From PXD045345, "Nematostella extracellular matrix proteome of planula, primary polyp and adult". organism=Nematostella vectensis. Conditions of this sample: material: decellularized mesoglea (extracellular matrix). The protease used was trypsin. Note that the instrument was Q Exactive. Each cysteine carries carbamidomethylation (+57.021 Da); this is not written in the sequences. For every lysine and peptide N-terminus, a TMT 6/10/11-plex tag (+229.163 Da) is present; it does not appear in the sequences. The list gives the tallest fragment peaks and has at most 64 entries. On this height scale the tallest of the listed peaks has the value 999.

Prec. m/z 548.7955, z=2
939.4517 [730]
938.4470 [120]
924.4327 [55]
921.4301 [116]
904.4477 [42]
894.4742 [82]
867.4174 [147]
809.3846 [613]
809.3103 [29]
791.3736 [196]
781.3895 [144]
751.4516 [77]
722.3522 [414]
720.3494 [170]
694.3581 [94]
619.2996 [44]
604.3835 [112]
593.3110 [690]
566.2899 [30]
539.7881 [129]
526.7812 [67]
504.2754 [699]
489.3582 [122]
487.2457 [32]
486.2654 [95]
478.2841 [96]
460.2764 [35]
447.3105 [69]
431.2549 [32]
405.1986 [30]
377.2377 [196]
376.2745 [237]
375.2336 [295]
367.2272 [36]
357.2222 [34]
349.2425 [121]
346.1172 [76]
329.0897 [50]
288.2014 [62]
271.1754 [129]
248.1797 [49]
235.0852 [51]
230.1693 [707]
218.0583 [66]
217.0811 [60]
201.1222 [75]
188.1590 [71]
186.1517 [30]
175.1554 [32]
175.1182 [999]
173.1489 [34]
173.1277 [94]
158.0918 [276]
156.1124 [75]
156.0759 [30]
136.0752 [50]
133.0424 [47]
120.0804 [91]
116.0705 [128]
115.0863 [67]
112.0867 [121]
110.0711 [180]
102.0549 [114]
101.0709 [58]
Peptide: FTDESIR, probability 0.99
Mods: only the fixed ones
Molecular formula: C45[13C]4H78N11[15N]O16
Calculated monoisotopic mass: 1095.5763 Da
Precursor error: +0.1 ppm
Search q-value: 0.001
Source protein: Sulfatase N-terminal domain-containing protein (NEMVEDRAFT_v1g213508, A7SK50)
Residues: 310-316
Protein's organism: Nematostella vectensis
Identified fragments: 175.12 is y1 +R, 288.20 is y2 +I, 375.23 is y3 +S, 504.28 is y4 +E, 619.30 is y5 +D, 720.35 is y6 +T, 377.24 is b1 +F, 478.28 is b2 +T, 593.31 is b3 +D, 722.35 is b4 +E, 809.38 is b5 +S, 158.09 is y1-NH3, 271.18 is y2-NH3, 357.22 is y3-H2O, 486.27 is y4-H2O, 487.25 is y4-NH3, 460.28 is b2-H2O, 791.37 is b5-H2O, 349.24 is a1, 694.36 is a4, 781.39 is a5, 539.79 is parent-H2O^2+, 173.13 is int SI-CO, 201.12 is int SI, 217.08 is int TD, 102.05 is Imm-E, 112.09 is Imm-R-NH3, 120.08 is Imm-F, 230.17 is tag ion